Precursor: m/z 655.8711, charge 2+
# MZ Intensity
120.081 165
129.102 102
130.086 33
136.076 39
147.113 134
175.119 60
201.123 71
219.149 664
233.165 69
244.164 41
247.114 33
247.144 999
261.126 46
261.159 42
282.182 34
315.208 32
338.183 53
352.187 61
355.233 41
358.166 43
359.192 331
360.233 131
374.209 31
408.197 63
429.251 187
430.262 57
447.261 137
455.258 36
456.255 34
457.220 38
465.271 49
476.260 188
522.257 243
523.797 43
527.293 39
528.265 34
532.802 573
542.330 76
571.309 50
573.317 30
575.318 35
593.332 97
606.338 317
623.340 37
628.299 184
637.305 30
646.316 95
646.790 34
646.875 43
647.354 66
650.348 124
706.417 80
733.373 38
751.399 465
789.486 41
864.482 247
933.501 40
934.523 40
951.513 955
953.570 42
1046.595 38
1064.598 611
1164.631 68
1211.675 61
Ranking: {"VFISITKYPDK": "99%"}
PTMs: none; Monoisotopic mass: 1309.7282 Da; Matched intensity: 80%; Cleavages seen: 9 of 10; Neutral mass: 1309.728 Da; Stretches of unproven order: P9-D10
What each peak is: 120.081 (immonium F), 129.102 (y1-H2O), 130.086 (y1-NH3), 136.076 (immonium Y), 147.113 (y1), 201.123 (IS internal), 219.149 (a2), 233.165 (FI-CO internal), 247.144 (b2), 261.159 (FI internal), 359.192 (y3), 429.251 (b4-H2O), 447.261 (b4), 476.260 (y8^2), 522.257 (y4), 523.797 (y9-H2O^2), 532.802 (y9^2), 542.330 (b5-H2O), 606.338 (y10^2), 647.354 (precursor-NH3^2), 650.348 (y5), 751.399 (y6), 789.486 (b7), 864.482 (y7), 933.501 (y8-H2O), 951.513 (y8), 1046.595 (y9-H2O), 1064.598 (y9), 1164.631 (b10), 1211.675 (y10)

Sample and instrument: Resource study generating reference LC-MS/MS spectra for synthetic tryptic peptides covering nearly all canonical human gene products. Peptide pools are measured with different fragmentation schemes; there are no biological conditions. Sample conditions: run type: standard. Peptides were fragmented with HCD. No biological sample was used; the peptides were synthesised.